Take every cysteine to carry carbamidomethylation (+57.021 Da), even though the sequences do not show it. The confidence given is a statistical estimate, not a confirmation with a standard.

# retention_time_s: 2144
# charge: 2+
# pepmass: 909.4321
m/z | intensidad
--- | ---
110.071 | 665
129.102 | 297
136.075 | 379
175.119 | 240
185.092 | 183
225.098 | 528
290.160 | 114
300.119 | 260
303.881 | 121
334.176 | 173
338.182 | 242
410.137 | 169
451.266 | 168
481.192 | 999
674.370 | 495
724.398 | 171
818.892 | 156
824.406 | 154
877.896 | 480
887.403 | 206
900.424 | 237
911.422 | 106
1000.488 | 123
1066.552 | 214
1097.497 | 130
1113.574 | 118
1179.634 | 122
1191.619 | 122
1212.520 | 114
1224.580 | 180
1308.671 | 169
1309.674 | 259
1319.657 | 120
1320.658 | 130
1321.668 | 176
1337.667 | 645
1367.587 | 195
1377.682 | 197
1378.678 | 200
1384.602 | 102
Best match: HSLLSGEEKENLPSDY
Confidence in the match: 0.90
Alternatives: n/a
Mods: none | Elemental formula: C78H120N20O30 | Calculated mass: 1816.8479 Da | Error: +0.9 ppm | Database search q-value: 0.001 | Order taken from the database: H1-S2, S5-N11, P13-D15
Peaks accounted for:
- imm(H), 110.071
- imm(Y), 136.075
- int(PS), 185.092
- b2+, 225.098
- int(PSD), 300.119
- b3+, 338.182
- b4+, 451.266
- y4+, 481.192
- b15++, 818.892
- precursor-H2O++, 900.424
- b11+, 1224.580
- a12+, 1309.674
- b12-H2O+, 1319.657
- b12-H2O+ iso1, 1320.658
- b12-H2O+ iso2, 1321.668
- b12+, 1337.667
- y12+, 1367.587

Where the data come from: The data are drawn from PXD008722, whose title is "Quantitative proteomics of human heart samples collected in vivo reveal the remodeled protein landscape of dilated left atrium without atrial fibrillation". The sample was obtained from Homo sapiens. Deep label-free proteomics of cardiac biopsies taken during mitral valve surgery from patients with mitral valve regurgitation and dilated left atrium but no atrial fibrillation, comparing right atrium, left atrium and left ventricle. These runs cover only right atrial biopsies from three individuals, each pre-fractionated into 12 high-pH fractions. Protein digestion was performed with trypsin. The measurements used Q Exactive as the mass spectrometer and HCD for fragmentation.